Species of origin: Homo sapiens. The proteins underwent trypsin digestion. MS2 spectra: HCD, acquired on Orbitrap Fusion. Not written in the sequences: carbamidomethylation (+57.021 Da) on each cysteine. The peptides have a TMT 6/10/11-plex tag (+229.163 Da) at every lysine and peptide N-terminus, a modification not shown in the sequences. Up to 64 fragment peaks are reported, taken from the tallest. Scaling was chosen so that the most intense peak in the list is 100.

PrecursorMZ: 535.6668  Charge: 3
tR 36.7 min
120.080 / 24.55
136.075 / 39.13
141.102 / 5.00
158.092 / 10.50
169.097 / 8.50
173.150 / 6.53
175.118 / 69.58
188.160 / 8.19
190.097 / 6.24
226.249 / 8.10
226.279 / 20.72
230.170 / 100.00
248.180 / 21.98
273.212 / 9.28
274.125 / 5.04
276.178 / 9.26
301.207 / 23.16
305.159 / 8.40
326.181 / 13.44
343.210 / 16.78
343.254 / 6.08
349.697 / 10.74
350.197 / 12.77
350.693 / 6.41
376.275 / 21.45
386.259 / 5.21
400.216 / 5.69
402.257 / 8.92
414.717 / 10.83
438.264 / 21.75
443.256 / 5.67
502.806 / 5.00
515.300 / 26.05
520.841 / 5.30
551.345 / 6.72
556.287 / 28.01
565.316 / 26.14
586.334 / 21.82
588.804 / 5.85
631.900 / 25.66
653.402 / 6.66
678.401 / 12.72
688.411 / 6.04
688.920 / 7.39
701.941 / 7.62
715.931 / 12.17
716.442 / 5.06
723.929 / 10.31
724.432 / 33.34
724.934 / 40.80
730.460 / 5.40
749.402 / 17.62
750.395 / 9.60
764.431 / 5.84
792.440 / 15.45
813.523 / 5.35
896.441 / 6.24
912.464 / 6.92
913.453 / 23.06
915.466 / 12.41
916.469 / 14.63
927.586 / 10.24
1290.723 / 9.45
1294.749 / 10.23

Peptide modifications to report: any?
The answer is no.

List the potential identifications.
{"ATYINLKPAR": "99%"}

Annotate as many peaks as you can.
- imm Y, 136.075
- y(1)-NH3, 158.092
- y(1), 175.118
- intact tag, 230.170
- a(1), 273.212
- b(1), 301.207
- y(3)-NH3, 326.181
- y(3), 343.210
- b(2), 402.257
- y(7)++, 520.841
- b(3), 565.316
- b(7)++, 631.900
- b(4), 678.401
- b(9)++, 715.931
- b(5), 792.440
- y(6), 927.586

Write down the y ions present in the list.
y1, y3, y6 and y7.

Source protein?
CUE domain-containing protein 2 (CUEDC2, Q9H467), residues 273 to 282.

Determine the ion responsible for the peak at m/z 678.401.
m/z 678.401: b(4), the first 4 residues (ATYI), charge 1+.